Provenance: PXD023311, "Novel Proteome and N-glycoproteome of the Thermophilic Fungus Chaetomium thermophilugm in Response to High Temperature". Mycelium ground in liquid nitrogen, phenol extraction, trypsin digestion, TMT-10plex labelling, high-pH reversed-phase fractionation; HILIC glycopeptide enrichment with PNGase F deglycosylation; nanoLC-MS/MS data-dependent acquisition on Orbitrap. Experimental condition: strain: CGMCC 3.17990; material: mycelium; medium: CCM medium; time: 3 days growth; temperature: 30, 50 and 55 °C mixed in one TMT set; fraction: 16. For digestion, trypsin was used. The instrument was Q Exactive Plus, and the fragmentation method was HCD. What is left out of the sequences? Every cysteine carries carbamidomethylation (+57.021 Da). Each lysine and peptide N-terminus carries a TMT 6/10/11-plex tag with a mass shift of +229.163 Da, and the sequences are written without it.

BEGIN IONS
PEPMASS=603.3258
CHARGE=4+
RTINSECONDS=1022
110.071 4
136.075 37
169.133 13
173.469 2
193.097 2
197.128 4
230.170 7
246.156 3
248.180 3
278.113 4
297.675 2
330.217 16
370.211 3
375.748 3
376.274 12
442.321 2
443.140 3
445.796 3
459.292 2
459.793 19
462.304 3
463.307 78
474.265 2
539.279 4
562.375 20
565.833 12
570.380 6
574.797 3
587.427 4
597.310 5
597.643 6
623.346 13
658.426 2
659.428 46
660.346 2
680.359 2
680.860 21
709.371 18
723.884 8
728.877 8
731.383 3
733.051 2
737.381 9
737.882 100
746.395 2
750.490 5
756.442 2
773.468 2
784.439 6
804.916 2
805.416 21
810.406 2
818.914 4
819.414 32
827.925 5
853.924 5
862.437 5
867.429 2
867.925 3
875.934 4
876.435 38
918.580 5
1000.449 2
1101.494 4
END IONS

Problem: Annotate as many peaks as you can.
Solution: {"136.075": "imm. Y", "169.133": "internal PV-CO", "197.128": "internal PV", "230.170": "cleaved tag", "278.113": "internal YN", "330.217": "y4 2+", "375.748": "b2 2+", "376.274": "y1", "443.140": "internal PDDD", "459.793": "b4 2+", "463.307": "y2", "562.375": "y3", "565.833": "b6 2+", "574.797": "y9-NH3 2+", "587.427": "b1", "623.346": "b7 2+", "659.428": "y4", "680.860": "b8 2+", "709.371": "b9 2+", "728.877": "b10-H2O 2+", "737.882": "b10 2+", "750.490": "b2", "756.442": "y5-NH3", "773.468": "y5", "810.406": "b11-H2O 2+", "819.414": "b11 2+", "867.429": "b12-H2O 2+", "867.925": "b12-NH3 2+", "876.435": "b12 2+", "918.580": "b4"}

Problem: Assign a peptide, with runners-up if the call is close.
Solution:
1. KYPAPDDDGGYNPVSK (very strong, 99%)

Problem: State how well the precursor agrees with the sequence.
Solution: With a calculated m/z of 603.3269, the error comes to -1.8 ppm.